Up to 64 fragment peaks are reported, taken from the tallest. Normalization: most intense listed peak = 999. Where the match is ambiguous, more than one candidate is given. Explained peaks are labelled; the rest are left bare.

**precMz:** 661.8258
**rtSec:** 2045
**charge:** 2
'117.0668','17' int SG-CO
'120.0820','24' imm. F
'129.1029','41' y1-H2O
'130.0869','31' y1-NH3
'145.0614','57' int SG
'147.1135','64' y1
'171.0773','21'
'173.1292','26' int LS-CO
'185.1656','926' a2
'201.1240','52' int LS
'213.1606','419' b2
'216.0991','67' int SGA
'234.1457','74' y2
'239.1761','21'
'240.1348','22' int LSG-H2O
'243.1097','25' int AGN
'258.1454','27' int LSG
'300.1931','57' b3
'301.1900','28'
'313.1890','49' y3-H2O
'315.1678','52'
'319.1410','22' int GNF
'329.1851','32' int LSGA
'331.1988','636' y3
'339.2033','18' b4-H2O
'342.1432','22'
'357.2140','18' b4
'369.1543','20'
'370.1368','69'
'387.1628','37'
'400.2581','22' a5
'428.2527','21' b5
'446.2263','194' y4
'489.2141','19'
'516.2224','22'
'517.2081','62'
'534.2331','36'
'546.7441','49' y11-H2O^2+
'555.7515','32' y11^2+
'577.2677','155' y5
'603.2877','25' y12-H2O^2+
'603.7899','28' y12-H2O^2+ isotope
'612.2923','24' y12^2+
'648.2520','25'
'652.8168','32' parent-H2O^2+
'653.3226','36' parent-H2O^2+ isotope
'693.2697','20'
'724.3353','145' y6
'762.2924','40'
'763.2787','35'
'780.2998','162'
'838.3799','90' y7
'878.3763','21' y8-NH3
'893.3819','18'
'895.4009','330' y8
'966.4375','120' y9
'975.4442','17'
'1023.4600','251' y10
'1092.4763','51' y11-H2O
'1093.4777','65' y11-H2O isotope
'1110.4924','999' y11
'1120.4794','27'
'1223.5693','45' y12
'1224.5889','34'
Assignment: VLSGAGNFMDPSK (99%)
Monoisotopic mass: 1321.6336 Da
Error: +2.6 ppm
Bonds covered: 12 of 12
Protein: Tartrate-resistant acid phosphatase type 5 (ACP5, P13686)
Organism: Homo sapiens
Measured neutral mass: 1321.637 Da
Order not shown by the fragments: none

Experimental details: Material from Homo sapiens was analysed. The fragmentation method was HCD.